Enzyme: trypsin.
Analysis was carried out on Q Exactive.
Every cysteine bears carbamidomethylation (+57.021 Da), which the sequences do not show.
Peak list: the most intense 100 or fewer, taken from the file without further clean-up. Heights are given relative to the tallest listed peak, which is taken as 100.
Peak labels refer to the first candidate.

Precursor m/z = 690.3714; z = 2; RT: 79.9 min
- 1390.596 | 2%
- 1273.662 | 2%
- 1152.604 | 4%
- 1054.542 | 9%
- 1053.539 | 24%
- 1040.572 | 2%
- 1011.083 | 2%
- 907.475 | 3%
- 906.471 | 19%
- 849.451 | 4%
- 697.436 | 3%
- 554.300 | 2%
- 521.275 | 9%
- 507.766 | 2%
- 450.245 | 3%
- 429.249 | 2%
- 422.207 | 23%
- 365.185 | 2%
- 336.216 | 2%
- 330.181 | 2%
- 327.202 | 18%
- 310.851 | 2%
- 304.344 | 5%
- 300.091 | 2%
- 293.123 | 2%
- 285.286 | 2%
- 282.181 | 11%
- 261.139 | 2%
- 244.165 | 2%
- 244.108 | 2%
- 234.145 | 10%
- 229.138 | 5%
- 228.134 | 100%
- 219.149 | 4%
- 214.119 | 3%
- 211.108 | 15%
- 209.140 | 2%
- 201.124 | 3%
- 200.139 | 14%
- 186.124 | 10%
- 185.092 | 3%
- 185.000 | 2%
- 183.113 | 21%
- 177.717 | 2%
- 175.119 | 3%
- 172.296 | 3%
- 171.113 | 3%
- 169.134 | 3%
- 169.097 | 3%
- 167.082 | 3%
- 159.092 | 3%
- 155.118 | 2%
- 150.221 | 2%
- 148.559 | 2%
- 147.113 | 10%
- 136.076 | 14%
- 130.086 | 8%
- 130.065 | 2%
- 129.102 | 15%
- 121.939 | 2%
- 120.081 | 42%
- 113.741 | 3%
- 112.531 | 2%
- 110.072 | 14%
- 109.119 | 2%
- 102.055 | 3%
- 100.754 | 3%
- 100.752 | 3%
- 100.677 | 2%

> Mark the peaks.
120.08 is immonium F, 129.10 is y1-H2O, 130.09 is y1-NH3, 147.11 is y1, 186.12 is NV-CO internal, 200.14 is a2, 211.11 is b2-NH3, 214.12 is NV internal, 228.13 is b2, 229.14 is b2 M+1, 234.15 is y2, 327.20 is b3, 365.19 is y3, 422.21 is y4, 521.28 is y5, 849.45 is y8, 906.47 is y9, 907.48 is y9 M+1, 1053.54 is y10, 1054.54 is y10 M+1, 1152.60 is y11

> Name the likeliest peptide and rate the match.
LNVFGTNLVGMSK
How sure: 99%

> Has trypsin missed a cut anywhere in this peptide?
Zero missed sites.